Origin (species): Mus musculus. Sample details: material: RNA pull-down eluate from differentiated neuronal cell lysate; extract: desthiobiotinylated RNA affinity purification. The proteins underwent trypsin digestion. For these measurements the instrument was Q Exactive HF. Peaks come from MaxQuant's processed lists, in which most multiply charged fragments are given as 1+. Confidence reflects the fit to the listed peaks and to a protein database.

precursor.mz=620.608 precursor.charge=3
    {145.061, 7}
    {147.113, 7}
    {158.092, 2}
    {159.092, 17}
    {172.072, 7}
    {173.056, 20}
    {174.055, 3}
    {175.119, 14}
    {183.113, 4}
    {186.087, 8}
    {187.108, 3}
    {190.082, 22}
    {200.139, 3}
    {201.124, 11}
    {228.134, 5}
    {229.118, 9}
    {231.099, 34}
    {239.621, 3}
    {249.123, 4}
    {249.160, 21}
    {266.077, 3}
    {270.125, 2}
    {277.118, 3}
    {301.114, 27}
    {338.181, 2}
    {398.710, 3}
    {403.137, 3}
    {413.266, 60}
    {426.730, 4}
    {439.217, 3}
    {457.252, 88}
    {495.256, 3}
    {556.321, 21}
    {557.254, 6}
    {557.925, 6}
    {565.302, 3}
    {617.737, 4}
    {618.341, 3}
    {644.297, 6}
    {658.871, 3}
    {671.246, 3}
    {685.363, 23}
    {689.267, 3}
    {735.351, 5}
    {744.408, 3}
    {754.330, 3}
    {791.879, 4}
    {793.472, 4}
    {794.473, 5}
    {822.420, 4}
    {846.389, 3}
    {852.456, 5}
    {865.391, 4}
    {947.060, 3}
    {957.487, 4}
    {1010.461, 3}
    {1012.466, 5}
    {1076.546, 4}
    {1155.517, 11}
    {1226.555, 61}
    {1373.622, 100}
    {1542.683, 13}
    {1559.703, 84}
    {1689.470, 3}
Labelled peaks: 145.061 [a2] | 158.092 [y1-17] | 159.092 [immonium W] | 173.056 [b2] | 175.119 [y1] | 186.087 [int(GQ)] | 201.124 [int(EV-28)] | 229.118 [int(EV)] | 301.114 [b3] | 457.252 [y4] | 556.321 [y5] | 685.363 [y6] | 822.420 [y7] | 1155.517 [y9] | 1226.555 [y10] | 1373.622 [y11] | 1542.683 [y12-17] | 1559.703 [y12]
Peptide matches:
1. DGQWFADW[+31.9898]HEVPQGR, probability 0.90
Modifications: dioxidation on W8
Elemental formula: C83H110N24O26
Bond coverage: 10 of 14
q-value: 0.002
Protein's organism: Mus musculus
Observed mass: 1858.802 Da
Residues the ladder does not order: D1-G2, D7-W8, P12-G14